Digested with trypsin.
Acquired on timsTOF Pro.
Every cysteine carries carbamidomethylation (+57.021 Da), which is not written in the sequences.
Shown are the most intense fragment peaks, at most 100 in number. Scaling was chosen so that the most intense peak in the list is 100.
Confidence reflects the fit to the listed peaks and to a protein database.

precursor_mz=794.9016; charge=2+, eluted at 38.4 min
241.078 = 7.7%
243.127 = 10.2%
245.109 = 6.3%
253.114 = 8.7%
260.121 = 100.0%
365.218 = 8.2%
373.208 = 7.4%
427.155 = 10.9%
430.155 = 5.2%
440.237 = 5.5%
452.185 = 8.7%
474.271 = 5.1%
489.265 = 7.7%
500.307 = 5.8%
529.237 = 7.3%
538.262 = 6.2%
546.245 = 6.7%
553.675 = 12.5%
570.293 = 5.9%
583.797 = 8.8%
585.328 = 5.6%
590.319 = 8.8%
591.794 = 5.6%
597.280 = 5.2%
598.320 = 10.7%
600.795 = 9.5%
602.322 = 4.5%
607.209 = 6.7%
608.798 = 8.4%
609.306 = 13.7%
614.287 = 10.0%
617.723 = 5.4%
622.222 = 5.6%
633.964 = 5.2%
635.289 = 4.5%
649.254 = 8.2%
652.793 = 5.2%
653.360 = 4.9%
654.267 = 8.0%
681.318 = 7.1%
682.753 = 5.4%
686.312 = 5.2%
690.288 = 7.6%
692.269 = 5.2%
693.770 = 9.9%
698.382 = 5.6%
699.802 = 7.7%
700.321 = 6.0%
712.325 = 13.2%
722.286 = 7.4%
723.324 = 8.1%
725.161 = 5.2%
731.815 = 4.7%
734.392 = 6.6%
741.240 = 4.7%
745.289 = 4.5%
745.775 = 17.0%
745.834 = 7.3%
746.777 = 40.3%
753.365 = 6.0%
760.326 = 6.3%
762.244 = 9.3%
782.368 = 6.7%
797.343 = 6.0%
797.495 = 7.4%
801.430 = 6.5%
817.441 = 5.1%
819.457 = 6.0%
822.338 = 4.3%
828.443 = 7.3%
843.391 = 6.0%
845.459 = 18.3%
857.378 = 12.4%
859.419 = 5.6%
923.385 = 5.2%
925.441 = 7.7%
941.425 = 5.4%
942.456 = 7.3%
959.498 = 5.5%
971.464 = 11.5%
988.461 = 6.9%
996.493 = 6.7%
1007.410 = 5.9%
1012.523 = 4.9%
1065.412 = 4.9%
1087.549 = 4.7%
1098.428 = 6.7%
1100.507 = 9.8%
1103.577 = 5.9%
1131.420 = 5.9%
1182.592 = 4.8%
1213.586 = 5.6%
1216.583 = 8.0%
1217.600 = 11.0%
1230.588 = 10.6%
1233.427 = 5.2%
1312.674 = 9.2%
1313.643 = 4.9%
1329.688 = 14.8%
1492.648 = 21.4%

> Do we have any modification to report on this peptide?
Nope.

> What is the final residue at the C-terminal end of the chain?
Serine, S.

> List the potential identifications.
FIVNGSNINQEIPGS
Confidence: 99%

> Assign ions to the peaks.
y3: 260.121
y4: 373.208
y9: 971.464
b4: 474.271
b8: 845.459
b9: 959.498
b10: 1087.549
b11: 1216.583
b12: 1329.688
b9-NH3: 942.456
b12-NH3: 1312.674